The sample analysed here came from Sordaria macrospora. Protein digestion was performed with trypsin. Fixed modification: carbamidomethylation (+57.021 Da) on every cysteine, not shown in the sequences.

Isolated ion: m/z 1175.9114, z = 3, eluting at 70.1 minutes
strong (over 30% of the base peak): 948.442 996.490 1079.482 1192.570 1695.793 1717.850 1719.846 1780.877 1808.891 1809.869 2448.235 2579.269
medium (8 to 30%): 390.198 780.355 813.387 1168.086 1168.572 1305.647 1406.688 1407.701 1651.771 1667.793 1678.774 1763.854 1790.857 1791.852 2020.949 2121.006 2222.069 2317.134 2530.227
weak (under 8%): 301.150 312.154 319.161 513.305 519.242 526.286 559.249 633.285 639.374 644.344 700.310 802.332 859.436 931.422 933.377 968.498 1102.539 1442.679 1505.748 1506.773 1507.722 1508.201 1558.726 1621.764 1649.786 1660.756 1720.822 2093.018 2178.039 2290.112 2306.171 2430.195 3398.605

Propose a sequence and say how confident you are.
1. KGDVLMTNHPSYGGTHLPDVTLIMPAFNEAGDK, 0.99

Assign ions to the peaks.
b3 at 301.15, PDV internal at 312.15, y3 at 319.16, y4 at 390.20, b5 at 513.31, y5 at 519.24, PDVTL internal at 526.29, PAFNE internal at 559.25, y6 at 633.29, PDVTLI internal at 639.37, b6 at 644.34, y7 at 780.36, b8 at 859.44, y9-NH3 at 931.42, y9 at 948.44, a9 at 968.50, b9 at 996.49, y10 at 1079.48, b21-NH3++ at 1102.54, y11 at 1192.57, y12 at 1305.65, y13 at 1406.69, y13 isotope at 1407.70, y14 at 1505.75, b15 at 1558.73, a16 at 1667.79, b16-NH3 at 1678.77, b16 at 1695.79, y16 at 1717.85, a17 at 1780.88, b17-H2O at 1790.86, b17-NH3 at 1791.85, b17 at 1808.89, b19 at 2020.95, b22-NH3 at 2317.13, b23-NH3 at 2430.20, y24 at 2530.23

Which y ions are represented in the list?
y3, y4, y5, y6, y7, y9, y10, y11, y12, y13, y14, y16 and y24.